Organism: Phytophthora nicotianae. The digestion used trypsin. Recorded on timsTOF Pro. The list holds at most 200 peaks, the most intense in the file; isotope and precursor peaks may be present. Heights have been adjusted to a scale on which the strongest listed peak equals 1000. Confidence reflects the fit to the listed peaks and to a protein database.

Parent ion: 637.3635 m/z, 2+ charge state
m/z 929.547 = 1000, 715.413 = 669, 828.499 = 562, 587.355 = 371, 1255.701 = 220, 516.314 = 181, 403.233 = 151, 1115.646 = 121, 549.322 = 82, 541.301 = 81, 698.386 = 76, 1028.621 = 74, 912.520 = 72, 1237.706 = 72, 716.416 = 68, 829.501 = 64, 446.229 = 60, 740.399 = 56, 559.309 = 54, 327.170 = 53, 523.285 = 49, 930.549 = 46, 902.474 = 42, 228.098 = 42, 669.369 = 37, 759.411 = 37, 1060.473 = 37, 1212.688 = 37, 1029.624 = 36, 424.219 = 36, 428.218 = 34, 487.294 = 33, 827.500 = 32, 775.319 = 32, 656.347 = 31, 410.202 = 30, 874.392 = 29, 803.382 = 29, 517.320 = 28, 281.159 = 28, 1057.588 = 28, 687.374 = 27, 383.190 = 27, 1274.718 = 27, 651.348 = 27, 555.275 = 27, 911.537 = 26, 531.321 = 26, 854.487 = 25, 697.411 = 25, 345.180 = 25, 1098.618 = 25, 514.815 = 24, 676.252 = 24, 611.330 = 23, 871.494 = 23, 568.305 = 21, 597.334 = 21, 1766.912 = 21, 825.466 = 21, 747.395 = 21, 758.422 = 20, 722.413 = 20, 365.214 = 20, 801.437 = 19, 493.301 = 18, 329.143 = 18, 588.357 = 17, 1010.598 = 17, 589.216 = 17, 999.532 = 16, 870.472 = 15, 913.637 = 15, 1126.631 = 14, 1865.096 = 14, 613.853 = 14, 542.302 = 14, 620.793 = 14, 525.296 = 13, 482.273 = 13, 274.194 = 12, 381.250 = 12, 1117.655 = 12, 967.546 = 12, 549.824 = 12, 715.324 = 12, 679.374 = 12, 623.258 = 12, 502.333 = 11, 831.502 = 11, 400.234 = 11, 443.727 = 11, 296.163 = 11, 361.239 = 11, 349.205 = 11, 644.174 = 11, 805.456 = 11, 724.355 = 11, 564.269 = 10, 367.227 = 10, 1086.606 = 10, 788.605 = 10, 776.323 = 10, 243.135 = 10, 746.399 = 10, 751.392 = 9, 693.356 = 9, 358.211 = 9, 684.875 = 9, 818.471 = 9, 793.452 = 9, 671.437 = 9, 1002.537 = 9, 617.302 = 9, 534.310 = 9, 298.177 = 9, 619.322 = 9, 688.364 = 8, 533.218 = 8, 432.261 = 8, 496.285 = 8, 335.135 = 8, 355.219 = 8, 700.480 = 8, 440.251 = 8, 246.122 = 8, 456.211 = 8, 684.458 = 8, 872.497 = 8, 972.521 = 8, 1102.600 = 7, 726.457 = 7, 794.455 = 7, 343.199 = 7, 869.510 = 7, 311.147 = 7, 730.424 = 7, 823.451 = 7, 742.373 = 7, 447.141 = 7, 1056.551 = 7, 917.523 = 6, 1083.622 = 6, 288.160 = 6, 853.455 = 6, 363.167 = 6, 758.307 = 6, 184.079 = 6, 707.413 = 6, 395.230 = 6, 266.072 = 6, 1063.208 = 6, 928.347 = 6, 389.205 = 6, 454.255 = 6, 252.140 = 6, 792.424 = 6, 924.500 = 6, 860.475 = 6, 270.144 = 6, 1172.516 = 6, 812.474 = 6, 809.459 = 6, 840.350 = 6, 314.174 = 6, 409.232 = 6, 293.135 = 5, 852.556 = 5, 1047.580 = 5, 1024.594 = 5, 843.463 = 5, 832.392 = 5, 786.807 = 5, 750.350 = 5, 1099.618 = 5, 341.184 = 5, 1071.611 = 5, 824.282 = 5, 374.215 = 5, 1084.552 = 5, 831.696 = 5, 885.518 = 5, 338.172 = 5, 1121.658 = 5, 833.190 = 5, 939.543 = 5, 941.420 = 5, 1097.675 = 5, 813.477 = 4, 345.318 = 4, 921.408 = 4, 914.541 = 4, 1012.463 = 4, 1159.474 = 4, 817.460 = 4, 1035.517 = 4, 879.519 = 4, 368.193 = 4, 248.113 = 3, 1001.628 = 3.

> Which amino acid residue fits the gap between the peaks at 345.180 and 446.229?
For a gap of 101.049, the match is threonine (T), with residue mass 101.048.

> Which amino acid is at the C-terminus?
That is arginine (R).

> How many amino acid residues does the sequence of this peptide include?
Residue count: 12.

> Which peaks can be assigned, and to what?
m/z 274.194: y2
m/z 403.233: y3
m/z 516.314: y4
m/z 587.355: y5
m/z 715.413: y6
m/z 358.211: y6 2+
m/z 828.499: y7
m/z 929.547: y8
m/z 1028.621: y9
m/z 514.815: y9 2+
m/z 1115.646: y10
m/z 345.180: b4
m/z 446.229: b5
m/z 559.309: b6
m/z 687.374: b7
m/z 758.422: b8
m/z 871.494: b9
m/z 697.411: y6-H2O
m/z 698.386: y6-NH3
m/z 349.205: y6-H2O 2+
m/z 911.537: y8-H2O
m/z 912.520: y8-NH3
m/z 1010.598: y9-H2O
m/z 1098.618: y10-NH3
m/z 549.322: y10-H2O 2+
m/z 228.098: b3-H2O
m/z 327.170: b4-H2O
m/z 428.218: b5-H2O
m/z 541.301: b6-H2O
m/z 669.369: b7-H2O
m/z 740.399: b8-H2O
m/z 531.321: a6
m/z 243.135: internal IE
m/z 270.144: internal TSV-H2O
m/z 288.160: internal TSV
m/z 296.163: internal AIE-H2O
m/z 314.174: internal AIE
m/z 343.199: internal TLQ
m/z 389.205: internal TSVT
m/z 517.320: y4 M+1
m/z 542.302: b6-H2O M+1
m/z 549.824: y10-H2O 2+ M+1
m/z 588.357: y5 M+1
m/z 716.416: y6 M+1
m/z 829.501: y7 M+1
m/z 872.497: b9 M+1
m/z 930.549: y8 M+1
m/z 1029.624: y9 M+1
m/z 1099.618: y10-NH3 M+1

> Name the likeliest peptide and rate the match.
GTSVTLQAIEVR
Match confidence: 99%

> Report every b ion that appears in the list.
b4, b5, b6, b7, b8 and b9.

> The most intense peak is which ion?
m/z 929.547 = y8; the last 8 residues (TLQAIEVR), charge 1+.